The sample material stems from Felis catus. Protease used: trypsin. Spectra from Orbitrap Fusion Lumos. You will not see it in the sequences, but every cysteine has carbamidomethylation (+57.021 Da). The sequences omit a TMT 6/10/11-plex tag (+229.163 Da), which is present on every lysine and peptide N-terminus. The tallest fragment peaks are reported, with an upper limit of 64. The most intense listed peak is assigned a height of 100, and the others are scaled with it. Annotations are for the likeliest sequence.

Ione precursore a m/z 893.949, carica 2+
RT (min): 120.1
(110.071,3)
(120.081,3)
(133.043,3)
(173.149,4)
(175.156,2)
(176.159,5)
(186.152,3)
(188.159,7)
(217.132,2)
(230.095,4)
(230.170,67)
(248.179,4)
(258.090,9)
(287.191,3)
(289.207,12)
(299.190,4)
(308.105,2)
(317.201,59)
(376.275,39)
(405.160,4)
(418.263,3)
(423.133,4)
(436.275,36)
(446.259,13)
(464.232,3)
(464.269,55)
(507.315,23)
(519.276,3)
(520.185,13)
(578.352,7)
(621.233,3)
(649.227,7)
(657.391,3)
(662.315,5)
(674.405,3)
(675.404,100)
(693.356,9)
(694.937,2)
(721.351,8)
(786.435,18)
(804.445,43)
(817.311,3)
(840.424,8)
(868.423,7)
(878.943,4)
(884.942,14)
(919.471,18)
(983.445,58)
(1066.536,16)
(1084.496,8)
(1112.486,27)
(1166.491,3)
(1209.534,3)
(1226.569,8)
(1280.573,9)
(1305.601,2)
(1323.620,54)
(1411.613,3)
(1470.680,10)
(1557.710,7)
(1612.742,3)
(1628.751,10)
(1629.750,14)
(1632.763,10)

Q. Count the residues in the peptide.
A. 11 residues.

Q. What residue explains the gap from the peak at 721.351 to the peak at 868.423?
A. The difference is 147.072, which corresponds to phenylalanine (F), residue mass 147.068.

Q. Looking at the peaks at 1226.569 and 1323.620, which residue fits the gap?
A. Taking the difference yields 97.051, in agreement with proline (P), residue mass 97.053.

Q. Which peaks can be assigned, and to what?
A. 675.404 y(4) | 230.170 intact tag | 317.201 b(1) | 983.445 b(6) | 464.269 b(2) | 1323.620 y(9) | 804.445 y(5) | 376.275 y(1) | 436.275 a(2) | 1112.486 b(7) | 507.315 y(2) | 919.471 y(6) | 786.435 y(5)-H2O | 1066.536 y(7) | 884.942 prec-H2O++ | 446.259 b(2)-H2O | 520.185 int(PCFD) | 289.207 a(1) | 1470.680 y(10) | 258.090 int(PC) | 693.356 a(4) | 1280.573 b(9) | 1084.496 a(7) | 1226.569 y(8) | 721.351 b(4) | 840.424 a(5) | 868.423 b(5) | 578.352 y(3) | 649.227 int(PCFDE) | 662.315 y(9)++ | 405.160 int(FPC) | 230.095 int(PC-CO) | 423.133 int(CFD) | 1411.613 b(10) | 1209.534 b(8) | 120.081 immonium F | 657.391 y(4)-H2O | 133.043 immonium C(cam) | 1305.601 y(9)-H2O | 308.105 int(CF)

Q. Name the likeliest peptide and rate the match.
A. SFPCFDEPAMK
ID confidence: very high

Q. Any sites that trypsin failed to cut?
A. Missed sites: 0.

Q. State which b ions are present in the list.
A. b1, b2, b4, b5, b6, b7, b8, b9 and b10.

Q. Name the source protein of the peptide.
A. Aminopeptidase N (ANPEP, P79171), residues 219 to 229.

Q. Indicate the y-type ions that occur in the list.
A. y1, y2, y3, y4, y5, y6, y7, y8, y9 and y10.